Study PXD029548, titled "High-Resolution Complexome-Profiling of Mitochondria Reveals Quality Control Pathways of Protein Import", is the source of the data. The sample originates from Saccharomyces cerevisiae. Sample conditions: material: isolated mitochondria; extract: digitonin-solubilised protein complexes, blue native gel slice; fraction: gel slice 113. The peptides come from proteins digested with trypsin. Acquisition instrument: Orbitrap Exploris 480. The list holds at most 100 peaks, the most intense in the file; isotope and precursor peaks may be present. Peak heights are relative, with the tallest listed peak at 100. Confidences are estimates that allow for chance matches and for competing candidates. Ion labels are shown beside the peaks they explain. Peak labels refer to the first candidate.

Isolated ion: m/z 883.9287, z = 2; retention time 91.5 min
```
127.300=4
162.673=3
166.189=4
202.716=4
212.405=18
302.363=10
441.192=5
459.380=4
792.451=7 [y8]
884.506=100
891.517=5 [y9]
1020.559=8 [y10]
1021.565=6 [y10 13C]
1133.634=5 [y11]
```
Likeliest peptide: MDSDGGAIEVSLSAISSK 0.60
Observed mass: 1765.843 Da